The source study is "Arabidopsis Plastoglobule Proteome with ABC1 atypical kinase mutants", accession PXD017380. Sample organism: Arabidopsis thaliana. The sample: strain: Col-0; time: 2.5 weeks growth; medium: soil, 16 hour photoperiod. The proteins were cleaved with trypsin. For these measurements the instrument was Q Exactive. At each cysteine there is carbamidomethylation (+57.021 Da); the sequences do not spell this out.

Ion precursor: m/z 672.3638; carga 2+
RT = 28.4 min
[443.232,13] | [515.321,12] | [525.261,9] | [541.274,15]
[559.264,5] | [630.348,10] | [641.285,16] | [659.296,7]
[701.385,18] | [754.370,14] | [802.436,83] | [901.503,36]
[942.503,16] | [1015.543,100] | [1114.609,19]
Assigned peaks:
| m/z | ion |
|---|---|
| 515.321 | y5 |
| 630.348 | y6 |
| 701.385 | y7 |
| 802.436 | y8 |
| 901.503 | y9 |
| 1015.543 | y10 |
| 1114.609 | y11 |
| 443.232 | b5 |
| 525.261 | b6-NH3 |
Match: SAAVNVTADASIPK
Probability correct: 0.99
Chemical formula: C57H98N16O21
Theoretical neutral mass: 1342.7092 Da
Error: +2.8 ppm
Cleavages seen: 7 of 13
Protein match: NADPH-dependent alkenal/one oxidoreductase, chloroplastic (AOR, Q9ZUC1)
Protein positions: 63-76
Residues the ladder does not order: S1-A3, A10-K14